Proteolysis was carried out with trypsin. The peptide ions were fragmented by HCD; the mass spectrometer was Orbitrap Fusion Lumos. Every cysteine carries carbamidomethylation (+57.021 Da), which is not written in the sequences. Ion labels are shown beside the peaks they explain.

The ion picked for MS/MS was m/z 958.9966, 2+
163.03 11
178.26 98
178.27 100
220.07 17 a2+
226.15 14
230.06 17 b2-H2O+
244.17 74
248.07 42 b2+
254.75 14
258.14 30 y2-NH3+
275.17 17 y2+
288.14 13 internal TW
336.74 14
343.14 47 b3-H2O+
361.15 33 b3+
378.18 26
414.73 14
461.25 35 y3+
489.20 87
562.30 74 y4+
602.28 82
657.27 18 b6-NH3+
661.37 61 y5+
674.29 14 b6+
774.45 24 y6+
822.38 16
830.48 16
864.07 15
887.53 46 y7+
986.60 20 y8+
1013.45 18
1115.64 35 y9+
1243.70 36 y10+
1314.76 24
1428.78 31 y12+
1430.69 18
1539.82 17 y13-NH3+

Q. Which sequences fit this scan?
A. CSLQNAQEVLIVTWQK
Conf.: very high, 99%

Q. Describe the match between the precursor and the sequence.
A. The error is -2.1 ppm, given a calculated m/z of 958.9986.

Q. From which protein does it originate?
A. OX-2 membrane glycoprotein (CD200, A0A2I3LGN1, Papio anubis), residues 76 to 91.